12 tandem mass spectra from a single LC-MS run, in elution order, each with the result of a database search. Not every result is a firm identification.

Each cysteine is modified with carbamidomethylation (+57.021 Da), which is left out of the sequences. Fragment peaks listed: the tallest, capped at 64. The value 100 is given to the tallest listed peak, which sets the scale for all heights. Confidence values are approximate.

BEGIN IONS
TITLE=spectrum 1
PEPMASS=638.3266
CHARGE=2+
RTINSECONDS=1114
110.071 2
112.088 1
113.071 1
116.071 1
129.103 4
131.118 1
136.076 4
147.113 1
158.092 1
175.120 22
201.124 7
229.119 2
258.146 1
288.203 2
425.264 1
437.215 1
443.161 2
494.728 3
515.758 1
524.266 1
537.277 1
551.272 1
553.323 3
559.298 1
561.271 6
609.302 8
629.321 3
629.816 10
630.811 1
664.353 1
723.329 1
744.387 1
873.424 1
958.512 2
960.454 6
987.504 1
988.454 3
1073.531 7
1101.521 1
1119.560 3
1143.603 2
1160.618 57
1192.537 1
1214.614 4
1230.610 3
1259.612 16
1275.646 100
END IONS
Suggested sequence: DLGTGKEQHIR + a sodium ion in place of a proton (+21.982 Da) (site open)
Confidence: fairly high
Competing matches: -
Ions assigned: 110.071 is imm. H, 112.088 is imm. R-NH3, 158.092 is y1-NH3, 175.120 is y1, 201.124 is a2, 229.119 is b2, 258.146 is a3, 288.203 is y2, 425.264 is y3, 494.728 is b9++, 515.758 is y9-NH3++, 524.266 is y9++, 551.272 is b10++, 553.323 is y4, 629.321 is precursor-H2O++, 629.816 is precursor-NH3++, 723.329 is b7, 960.454 is a9, 988.454 is b9, 1073.531 is a10, 1101.521 is b10, 1143.603 is y10-NH3, 1160.618 is y10, 1275.646 is precursor

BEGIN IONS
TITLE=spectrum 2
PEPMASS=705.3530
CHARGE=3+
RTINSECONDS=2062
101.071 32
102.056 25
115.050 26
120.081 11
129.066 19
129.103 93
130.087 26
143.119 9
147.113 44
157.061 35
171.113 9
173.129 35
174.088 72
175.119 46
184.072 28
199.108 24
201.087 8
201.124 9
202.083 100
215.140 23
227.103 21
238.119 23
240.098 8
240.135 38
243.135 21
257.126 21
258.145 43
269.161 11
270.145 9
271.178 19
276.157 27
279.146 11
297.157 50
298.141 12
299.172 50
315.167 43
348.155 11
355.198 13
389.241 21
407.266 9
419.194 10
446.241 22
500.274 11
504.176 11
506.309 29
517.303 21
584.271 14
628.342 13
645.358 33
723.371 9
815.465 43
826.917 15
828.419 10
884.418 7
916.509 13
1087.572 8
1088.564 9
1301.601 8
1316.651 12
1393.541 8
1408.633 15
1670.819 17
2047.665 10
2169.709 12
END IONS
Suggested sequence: NSIEPEKNN(deam)GNTGIQQLEK
Confidence: medium
Competing matches: NSIEPEKNNGN(deam)TGIQQLEK, very low; NSIEPEKN(deam)NGNTGIQQLEK, very low
These differ only in where the modification sits.
Ions assigned, assuming the first: 101.071 is imm. Q, 102.056 is imm. E, 129.103 is y1-H2O, 130.087 is y1-NH3, 143.119 is int GI-CO, 147.113 is y1, 171.113 is int GI, 173.129 is int SI-CO, 174.088 is a2, 184.072 is b2-H2O, 199.108 is int EP-CO, 201.124 is int SI, 202.083 is b2, 215.140 is int IE-CO, 227.103 is int EP, 243.135 is int IE, 257.126 is int QQ, 258.145 is y2-H2O, 276.157 is y2, 297.157 is b3-H2O, 298.141 is b3-NH3, 299.172 is int GIQ, 315.167 is b3, 355.198 is int PEK, 389.241 is y3, 500.274 is y4-NH3, 517.303 is y4, 584.271 is int PEKNN(deam), 628.342 is y5-NH3, 645.358 is y5, 815.465 is y7, 826.917 is y15-H2O++, 916.509 is y8, 1087.572 is y10, 1316.651 is y12, 1670.819 is y15

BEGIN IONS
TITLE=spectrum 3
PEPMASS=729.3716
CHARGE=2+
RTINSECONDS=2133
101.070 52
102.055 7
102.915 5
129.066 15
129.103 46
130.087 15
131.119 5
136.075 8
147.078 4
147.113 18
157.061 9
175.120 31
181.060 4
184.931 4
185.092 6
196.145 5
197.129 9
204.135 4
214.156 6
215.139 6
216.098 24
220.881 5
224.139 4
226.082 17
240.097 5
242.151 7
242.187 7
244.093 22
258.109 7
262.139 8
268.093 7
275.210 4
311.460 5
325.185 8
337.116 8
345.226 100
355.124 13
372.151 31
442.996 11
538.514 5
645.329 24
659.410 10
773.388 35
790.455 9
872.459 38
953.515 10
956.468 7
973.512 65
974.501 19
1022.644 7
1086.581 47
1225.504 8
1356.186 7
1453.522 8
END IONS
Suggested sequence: NEQLTVQANN(deam)GIR
Confidence: high
Competing matches: -
Chemical formula: C59H100N20O23
Bonds covered: 8 of 12
Residues whose order the peaks leave open: N1-E2, A8-N10, G11-I12
Ions assigned: 101.070 is imm. Q, 102.055 is imm. E, 175.120 is y1, 197.129 is int LT-H2O, 214.156 is int QL-CO, 215.139 is int LT, 216.098 is a2, 226.082 is b2-H2O, 240.097 is int EQ-H2O, 242.151 is int QL, 244.093 is b2, 258.109 is int EQ, 345.226 is y3, 355.124 is b3-NH3, 372.151 is b3, 645.329 is y6, 773.388 is y7, 872.459 is y8, 956.468 is y9-NH3, 973.512 is y9, 1086.581 is y10

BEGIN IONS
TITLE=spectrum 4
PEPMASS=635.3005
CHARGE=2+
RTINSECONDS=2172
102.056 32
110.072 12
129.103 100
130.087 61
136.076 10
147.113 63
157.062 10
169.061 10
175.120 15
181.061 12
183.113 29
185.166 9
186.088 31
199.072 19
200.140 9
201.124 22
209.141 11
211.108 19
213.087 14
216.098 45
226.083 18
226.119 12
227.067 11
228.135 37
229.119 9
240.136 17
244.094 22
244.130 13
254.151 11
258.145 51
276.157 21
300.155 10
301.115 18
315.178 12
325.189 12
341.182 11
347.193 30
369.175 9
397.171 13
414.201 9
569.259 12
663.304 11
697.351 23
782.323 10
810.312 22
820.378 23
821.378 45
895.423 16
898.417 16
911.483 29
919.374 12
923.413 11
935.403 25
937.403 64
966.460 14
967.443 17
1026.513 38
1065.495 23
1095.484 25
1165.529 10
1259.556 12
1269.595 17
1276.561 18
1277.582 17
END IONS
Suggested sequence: unidentified

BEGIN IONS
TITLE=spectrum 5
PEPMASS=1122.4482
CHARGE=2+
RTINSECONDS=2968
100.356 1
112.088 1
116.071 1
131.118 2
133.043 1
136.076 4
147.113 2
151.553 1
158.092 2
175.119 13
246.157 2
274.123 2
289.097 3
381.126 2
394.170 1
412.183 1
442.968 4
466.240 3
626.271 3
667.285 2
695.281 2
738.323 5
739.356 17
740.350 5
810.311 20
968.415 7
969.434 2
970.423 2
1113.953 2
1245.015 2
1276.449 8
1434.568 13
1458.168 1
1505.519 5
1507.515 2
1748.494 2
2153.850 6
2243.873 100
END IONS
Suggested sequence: LCQAAEDMGYDNDICGYAR plus a sodium ion in place of a proton (+21.982 Da), site not determined
Confidence: fairly high
Competing matches: -
Ions assigned: 112.088 is imm. R-NH3, 133.043 is imm. C(cam), 136.076 is imm. Y, 158.092 is y1-NH3, 175.119 is y1, 246.157 is y2, 274.123 is b2, 289.097 is int CQ, 381.126 is int CGY, 466.240 is y4, 626.271 is y5, 667.285 is a6, 695.281 is b6, 739.356 is y6, 810.311 is b7, 968.415 is y8, 1276.449 is b11, 1434.568 is y12, 1505.519 is b13, 2243.873 is precursor

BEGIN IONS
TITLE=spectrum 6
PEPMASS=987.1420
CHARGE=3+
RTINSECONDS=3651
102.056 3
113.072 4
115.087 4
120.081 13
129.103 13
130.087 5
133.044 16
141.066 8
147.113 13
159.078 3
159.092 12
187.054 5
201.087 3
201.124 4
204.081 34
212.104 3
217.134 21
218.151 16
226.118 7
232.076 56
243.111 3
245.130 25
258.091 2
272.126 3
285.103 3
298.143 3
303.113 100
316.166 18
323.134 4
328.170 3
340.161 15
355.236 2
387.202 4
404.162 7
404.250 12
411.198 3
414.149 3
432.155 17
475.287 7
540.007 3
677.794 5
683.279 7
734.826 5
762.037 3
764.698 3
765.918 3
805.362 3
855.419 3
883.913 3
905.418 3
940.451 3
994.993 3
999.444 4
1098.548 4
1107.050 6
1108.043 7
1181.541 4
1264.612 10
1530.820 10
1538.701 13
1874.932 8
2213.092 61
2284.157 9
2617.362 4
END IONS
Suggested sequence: CAAEPFAPGANPMN(deam)GRDTNGAIASLASVAK
Confidence: fairly high
Competing matches: -
Chemical formula: C124H199N37O43S2
Bonds covered: 10 of 29
Residues whose order the peaks leave open: C1-A2, P5-F6, P8-N14, G15-L25, S27-V28
Ions assigned: 102.056 is imm. E, 120.081 is imm. F, 129.103 is y1-H2O, 130.087 is y1-NH3, 133.044 is a1, 141.066 is int AS-H2O, 147.113 is y1, 159.078 is int AS, 201.087 is int AE, 201.124 is y2-NH3, 204.081 is a2, 212.104 is int NP, 217.134 is int PF-CO, 218.151 is y2, 226.118 is int APG, 232.076 is b2, 243.111 is int GAN, 245.130 is int PF, 272.126 is int AAE, 285.103 is b3-H2O, 303.113 is b3, 316.166 is int PFA, 340.161 is int PGAN, 404.162 is a4, 404.250 is y4, 414.149 is b4-H2O, 432.155 is b4, 475.287 is y5, 765.918 is y16++, 1098.548 is y23-NH3++, 1107.050 is y23++, 1264.612 is y26++, 1530.820 is y16, 2213.092 is y23, 2284.157 is y24

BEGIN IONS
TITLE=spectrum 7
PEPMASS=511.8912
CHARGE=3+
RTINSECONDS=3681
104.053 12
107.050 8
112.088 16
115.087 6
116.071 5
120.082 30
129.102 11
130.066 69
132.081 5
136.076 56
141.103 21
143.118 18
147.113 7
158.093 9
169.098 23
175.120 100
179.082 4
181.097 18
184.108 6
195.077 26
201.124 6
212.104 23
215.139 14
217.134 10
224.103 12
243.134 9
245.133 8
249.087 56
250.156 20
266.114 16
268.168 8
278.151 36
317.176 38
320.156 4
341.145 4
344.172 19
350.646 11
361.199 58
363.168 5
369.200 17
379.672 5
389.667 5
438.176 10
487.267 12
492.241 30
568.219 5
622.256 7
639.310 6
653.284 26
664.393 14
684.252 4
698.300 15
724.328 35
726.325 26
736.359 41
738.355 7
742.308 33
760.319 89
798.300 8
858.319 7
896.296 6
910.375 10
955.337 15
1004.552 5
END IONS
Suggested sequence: NPAVYNDPFMWR, carrying an aluminium ion in place of three protons (+23.958 Da) at an undetermined site
Confidence: fairly high
Competing matches: -
Ions assigned: 104.053 is imm. M, 112.088 is imm. R-NH3, 120.082 is imm. F, 136.076 is imm. Y, 158.093 is y1-NH3, 175.120 is y1, 184.108 is a2, 195.077 is b2-NH3, 212.104 is b2, 266.114 is b3-NH3, 268.168 is int PAV, 320.156 is y4++, 344.172 is y2-NH3, 361.199 is y2, 438.176 is y6++, 492.241 is y3, 568.219 is y8-NH3++, 639.310 is y4, 736.359 is y5, 798.300 is b7, 858.319 is y6-NH3

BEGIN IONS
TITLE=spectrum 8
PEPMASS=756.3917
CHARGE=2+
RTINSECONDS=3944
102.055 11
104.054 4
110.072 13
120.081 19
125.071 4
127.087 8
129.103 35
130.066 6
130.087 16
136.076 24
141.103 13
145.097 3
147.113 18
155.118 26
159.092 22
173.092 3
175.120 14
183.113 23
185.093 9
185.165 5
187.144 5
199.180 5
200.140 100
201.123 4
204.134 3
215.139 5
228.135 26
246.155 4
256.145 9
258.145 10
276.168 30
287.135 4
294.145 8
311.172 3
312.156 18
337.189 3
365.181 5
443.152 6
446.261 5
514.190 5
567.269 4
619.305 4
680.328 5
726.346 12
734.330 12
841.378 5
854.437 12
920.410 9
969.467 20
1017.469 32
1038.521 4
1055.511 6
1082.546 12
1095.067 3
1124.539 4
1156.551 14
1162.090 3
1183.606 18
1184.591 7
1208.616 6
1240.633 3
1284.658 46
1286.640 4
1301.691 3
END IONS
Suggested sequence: NITTIDMALAGLEK + a sodium ion in place of a proton (+21.982 Da) (site open)
Confidence: fairly high
Competing matches: -
Ions assigned: 102.055 is imm. E, 104.054 is imm. M, 129.103 is y1-H2O, 130.087 is y1-NH3, 147.113 is y1, 200.140 is a2, 228.135 is b2, 258.145 is y2-H2O, 311.172 is b3-H2O, 312.156 is b3-NH3, 446.261 is y4, 680.328 is b6, 969.467 is y9, 1082.546 is y10, 1183.606 is y11, 1284.658 is y12

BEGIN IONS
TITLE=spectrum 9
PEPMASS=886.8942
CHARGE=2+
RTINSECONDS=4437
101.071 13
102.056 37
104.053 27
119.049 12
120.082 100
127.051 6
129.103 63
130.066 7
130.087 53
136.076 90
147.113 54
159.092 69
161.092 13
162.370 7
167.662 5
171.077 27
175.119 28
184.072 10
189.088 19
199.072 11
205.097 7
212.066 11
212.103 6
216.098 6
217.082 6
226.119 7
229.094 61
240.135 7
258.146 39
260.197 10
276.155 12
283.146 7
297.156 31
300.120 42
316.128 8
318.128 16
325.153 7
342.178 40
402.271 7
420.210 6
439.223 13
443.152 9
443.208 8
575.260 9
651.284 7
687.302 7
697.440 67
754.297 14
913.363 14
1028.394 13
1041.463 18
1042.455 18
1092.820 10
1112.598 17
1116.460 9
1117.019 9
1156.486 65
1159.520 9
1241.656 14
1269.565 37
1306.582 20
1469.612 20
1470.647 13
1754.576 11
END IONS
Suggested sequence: TSEWLDGFASAFYEK plus a sodium ion in place of a proton (+21.982 Da), site not determined
Confidence: fairly high
Competing matches: -
Ions assigned: 102.056 is imm. E, 120.082 is imm. F, 129.103 is y1-H2O, 130.087 is y1-NH3, 136.076 is imm. Y, 147.113 is y1, 159.092 is imm. W, 161.092 is a2, 171.077 is b2-H2O, 189.088 is b2, 199.072 is int SE-H2O, 205.097 is int GF, 217.082 is int SE, 258.146 is y2-H2O, 276.155 is y2, 300.120 is b3-H2O, 316.128 is int EW, 318.128 is b3, 439.223 is y3, 754.297 is b6, 1116.460 is b10, 1156.486 is y10, 1269.565 is y11

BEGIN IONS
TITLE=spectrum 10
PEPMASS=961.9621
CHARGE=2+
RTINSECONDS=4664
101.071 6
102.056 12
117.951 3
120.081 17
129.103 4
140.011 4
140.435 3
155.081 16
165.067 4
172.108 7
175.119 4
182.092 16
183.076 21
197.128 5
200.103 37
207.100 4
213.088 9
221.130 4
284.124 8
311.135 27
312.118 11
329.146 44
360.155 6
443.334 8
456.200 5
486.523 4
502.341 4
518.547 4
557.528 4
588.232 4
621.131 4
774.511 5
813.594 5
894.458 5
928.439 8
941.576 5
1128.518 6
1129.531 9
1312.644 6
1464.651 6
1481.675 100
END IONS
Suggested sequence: QAEIPGGLNDLNLPDFTS with a sodium ion in place of a proton (+21.982 Da) (unlocalised)
Confidence: low
Competing matches: -
Ions assigned: 101.071 is a1, 102.056 is imm. E, 120.081 is imm. F, 155.081 is int PG, 172.108 is a2, 182.092 is b2-H2O, 183.076 is b2-NH3, 200.103 is b2, 207.100 is y2, 311.135 is b3-H2O, 312.118 is b3-NH3, 329.146 is b3, 588.232 is y5, 928.439 is y8, 1464.651 is y14-NH3, 1481.675 is y14

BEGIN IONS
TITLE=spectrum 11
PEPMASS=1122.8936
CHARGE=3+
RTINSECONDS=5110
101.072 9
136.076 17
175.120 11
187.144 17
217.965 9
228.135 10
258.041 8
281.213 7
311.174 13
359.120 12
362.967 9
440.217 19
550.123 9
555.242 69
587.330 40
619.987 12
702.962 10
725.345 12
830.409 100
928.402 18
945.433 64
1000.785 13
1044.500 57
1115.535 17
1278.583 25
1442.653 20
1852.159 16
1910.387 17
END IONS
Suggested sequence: TINLDDAVFGLPVNEDVIYYAVN(deam)NELANNR
Confidence: low
Competing matches: -
Ions assigned: 136.076 is imm. Y, 175.120 is y1, 187.144 is a2, 228.135 is int IN, 311.174 is b3-H2O, 359.120 is int NED, 440.217 is int IYY, 555.242 is int PVNED, 587.330 is y5, 725.345 is b7-H2O, 830.409 is y7, 928.402 is y8-NH3, 945.433 is y8, 1044.500 is y9, 1115.535 is y10, 1278.583 is y11

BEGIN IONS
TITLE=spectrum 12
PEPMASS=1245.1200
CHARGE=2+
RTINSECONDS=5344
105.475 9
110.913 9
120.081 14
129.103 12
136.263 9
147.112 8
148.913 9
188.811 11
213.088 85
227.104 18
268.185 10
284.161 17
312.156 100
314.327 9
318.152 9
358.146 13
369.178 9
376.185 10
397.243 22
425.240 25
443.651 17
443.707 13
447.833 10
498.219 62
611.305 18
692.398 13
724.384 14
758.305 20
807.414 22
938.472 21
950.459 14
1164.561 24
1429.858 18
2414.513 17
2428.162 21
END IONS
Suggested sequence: ADPDVILLDLEMPEMN(deam)GVEFLK
Confidence: fairly high
Competing matches: -
Chemical formula: C111H177N23O37S2
Bonds covered: 8 of 21
Residues whose order the peaks leave open: A1-V5, L8-M12, P13-E14, G17-L21
Ions assigned: 120.081 is imm. F, 129.103 is y1-H2O, 147.112 is y1, 312.156 is int PDV, 376.185 is int VEF, 425.240 is int PDVI, 498.219 is b5, 611.305 is b6, 692.398 is y6, 724.384 is b7, 807.414 is y7, 938.472 is y8, 1164.561 is y10

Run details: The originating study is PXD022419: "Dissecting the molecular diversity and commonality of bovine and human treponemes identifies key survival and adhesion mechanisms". Sample details: material: cell pellet. The digesting enzyme was trypsin. Note that the instrument was Q Exactive.